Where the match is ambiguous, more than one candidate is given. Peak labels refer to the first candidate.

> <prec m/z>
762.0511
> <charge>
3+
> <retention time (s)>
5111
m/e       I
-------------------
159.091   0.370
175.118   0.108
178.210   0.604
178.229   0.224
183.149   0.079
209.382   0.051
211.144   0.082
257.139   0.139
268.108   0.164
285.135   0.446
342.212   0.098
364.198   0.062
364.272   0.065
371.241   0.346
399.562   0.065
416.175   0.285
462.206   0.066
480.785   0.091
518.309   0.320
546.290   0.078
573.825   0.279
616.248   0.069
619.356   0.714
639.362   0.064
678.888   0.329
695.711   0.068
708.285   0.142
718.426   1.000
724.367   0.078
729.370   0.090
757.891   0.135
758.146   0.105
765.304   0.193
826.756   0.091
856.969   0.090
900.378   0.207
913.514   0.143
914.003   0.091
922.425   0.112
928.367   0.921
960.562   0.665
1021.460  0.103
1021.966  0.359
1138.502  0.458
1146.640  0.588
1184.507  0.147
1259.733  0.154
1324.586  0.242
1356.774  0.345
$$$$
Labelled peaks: 175.118 [y1], 371.241 [y3], 518.309 [y4], 619.356 [y5], 718.426 [y6], 960.562 [y7], 480.785 [y7^2+], 1146.640 [y8], 573.825 [y8^2+], 1259.733 [y9], 1356.774 [y10], 678.888 [y10^2+], 285.135 [b2], 416.175 [b3], 708.285 [b5], 765.304 [b6], 928.367 [b7], 1138.502 [b9], 1324.586 [b10], 257.139 [a2], 183.149 [int. PL-CO], 211.144 [int. PL], 342.212 [int. K(gg)V], 639.362 [int. PLWK(gg)], 159.091 [immonium W]
Proposed sequence: FHMYEGYPLWK(gg)VTFPVR
How sure: 0.99
PTMs: a diglycine remnant of ubiquitin on K11 | Precursor error: +0.7 ppm | Cleavages seen: 13 of 16 | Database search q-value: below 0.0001 | Source protein: Purine nucleoside phosphorylase (PNP, P00491) | Position in protein: 85-101 | Protein's organism: Homo sapiens | Measured neutral mass: 2283.131 Da

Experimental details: The sample was sourced from Homo sapiens. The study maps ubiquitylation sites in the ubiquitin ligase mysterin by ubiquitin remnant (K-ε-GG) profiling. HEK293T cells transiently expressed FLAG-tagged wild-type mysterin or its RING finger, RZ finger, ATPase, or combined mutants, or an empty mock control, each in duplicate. Conditions of this sample: strain: HEK293T; material: cells; genotype: mysterin RING finger and ATPase mutant (H4014N/K2426A/K2775A) overexpression; extract: K-ε-GG ubiquitin remnant peptide enrichment. Digestion of the proteins employed trypsin. The measurements used Orbitrap Fusion Lumos as the mass spectrometer and HCD for fragmentation.